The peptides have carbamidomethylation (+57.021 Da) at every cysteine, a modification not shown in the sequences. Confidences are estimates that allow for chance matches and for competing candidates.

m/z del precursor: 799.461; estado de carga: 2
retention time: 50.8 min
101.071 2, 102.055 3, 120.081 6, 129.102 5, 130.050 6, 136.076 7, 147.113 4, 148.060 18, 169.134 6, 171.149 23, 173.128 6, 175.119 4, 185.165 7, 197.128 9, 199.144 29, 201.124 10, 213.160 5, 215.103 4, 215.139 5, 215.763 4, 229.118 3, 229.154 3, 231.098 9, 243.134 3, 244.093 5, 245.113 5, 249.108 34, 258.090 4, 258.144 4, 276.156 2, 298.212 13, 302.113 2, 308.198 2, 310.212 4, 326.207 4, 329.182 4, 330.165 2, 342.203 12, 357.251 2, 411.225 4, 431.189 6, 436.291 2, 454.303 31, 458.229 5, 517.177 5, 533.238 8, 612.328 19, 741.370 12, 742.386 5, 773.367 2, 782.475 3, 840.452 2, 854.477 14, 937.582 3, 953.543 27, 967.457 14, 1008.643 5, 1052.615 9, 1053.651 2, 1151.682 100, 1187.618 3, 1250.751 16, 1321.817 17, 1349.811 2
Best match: VVVLSSRPVVDVVTE
Probability: 98%
Chemical formula: C71H124N18O23 | Matched intensity: 55% | Bonds covered: 8 of 14 | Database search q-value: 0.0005 | Protein's organism: Mus musculus | Observed mass: 1596.907 Da | Cleavage: one end was not made by the enzyme | Order not shown by the fragments: S5-V9, V10-D11
What each peak is:
102.055  immonium E
130.050  y1-H2O
148.060  y1
169.134  internal PV-CO
171.149  a2
173.128  internal LS-CO
185.165  internal VL-CO
197.128  internal PV
199.144  b2
201.124  internal LS
213.160  internal VL
215.103  internal VD
231.098  y2-H2O
249.108  y2
298.212  b3
330.165  y3-H2O
411.225  internal PVVD
937.582  b9
1151.682  b11
1187.618  y11
1250.751  b12
1321.817  a13
1349.811  b13

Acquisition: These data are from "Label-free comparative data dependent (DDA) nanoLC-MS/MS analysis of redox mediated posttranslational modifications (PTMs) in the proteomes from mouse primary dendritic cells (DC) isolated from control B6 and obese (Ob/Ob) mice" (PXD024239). The sample was prepared from Mus musculus. The digest was prepared with trypsin. Instrument | Q Exactive HF.